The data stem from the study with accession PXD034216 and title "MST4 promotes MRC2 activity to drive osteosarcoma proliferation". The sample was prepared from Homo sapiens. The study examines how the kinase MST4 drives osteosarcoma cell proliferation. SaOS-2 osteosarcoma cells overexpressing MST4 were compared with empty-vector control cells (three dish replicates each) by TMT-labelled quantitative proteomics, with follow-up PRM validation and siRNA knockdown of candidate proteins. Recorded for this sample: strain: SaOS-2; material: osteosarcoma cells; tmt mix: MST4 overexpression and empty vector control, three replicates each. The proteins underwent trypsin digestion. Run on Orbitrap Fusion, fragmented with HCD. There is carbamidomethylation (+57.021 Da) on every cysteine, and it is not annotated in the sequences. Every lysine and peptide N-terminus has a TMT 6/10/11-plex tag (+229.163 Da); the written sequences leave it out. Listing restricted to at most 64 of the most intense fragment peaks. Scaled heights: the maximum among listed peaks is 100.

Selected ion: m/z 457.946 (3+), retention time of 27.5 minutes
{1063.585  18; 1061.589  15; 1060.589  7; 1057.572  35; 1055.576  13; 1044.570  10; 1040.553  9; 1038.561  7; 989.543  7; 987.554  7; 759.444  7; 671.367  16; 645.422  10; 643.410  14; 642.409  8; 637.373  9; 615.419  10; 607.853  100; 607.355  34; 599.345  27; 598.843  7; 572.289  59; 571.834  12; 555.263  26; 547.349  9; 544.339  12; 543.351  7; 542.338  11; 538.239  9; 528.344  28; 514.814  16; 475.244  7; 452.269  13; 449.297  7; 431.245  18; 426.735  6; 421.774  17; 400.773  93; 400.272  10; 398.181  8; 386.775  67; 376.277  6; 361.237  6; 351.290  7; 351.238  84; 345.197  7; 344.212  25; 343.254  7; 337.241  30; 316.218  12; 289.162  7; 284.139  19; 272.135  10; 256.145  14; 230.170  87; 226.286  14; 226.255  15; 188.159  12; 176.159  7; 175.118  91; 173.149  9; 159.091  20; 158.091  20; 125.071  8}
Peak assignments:
175.118 → y1 +R
289.162 → y2 +N
475.244 → y3 +W
572.289 → y4 +P
671.367 → y5 +V
514.814 → y6 2+ +K
344.212 → b1 +N
351.238 → b2 2+ +K
400.773 → b3 2+ +V
449.297 → b4 2+ +P
542.338 → b5 2+ +W
158.091 → y1-NH3
272.135 → y2-NH3
555.263 → y4-NH3
316.218 → a1
452.269 → p-NH3 3+
398.181 → internal PWN
159.091 → immonium W
230.170 → cleaved tag
Top candidate: NKVPWNR [99%]
Mods: only the fixed ones
Theoretical neutral mass: 1370.8188 Da
Explained intensity: 46%
Bonds covered: 6 of 6
Neutral mass: 1370.816 Da
Order not shown by the fragments: none